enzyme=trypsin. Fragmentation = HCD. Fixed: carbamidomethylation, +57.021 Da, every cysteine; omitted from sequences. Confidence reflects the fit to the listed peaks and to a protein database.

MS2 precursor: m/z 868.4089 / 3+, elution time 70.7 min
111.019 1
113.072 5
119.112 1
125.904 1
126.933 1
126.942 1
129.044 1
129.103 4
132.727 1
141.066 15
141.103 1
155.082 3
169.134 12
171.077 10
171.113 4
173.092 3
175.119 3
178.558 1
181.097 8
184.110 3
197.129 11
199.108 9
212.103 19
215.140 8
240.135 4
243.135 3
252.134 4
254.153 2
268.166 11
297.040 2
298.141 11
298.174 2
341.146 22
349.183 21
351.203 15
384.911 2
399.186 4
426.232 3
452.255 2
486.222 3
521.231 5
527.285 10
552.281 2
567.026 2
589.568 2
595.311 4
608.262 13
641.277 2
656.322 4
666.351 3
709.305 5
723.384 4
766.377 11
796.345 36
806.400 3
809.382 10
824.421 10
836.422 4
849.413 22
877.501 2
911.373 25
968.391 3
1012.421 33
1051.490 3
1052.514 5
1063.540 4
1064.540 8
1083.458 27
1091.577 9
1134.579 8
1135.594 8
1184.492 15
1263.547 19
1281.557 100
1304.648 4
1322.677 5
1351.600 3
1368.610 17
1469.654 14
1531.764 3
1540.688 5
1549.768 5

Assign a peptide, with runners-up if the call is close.
(+43.01)-PAEKPAETPVATSPTATDSTSGDSSR
Certainty: 99%

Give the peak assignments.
{"y13": 1281.557, "y8": 796.345, "y10": 1012.421, "y11": 1083.458, "y9": 911.373, "b8-H2O": 849.413, "b3": 341.146, "y3": 349.183, "b2": 212.103, "y13-H2O": 1263.547, "y14": 1368.610, "y12": 1184.492, "b1": 141.066, "y15": 1469.654, "y6": 608.262, "PV-CO internal": 169.134, "PV internal": 197.129, "PAE internal": 298.141, "PVA internal": 268.166, "b7": 766.377, "TP internal": 199.108, "TP-H2O internal": 181.097, "b11": 1134.579, "y5": 521.231, "y7": 709.305, "a1": 113.072, "b13": 1322.677, "y16": 1540.688, "PAETPV internal": 595.311, "b10": 1063.540, "VA internal": 171.113, "PAET internal": 399.186, "b13-H2O": 1304.648, "AT internal": 173.092, "AEKP internal": 426.232, "y1": 175.119, "AT-H2O internal": 155.082, "PTATD internal": 486.222, "a2": 184.110, "y13(2+)": 641.277}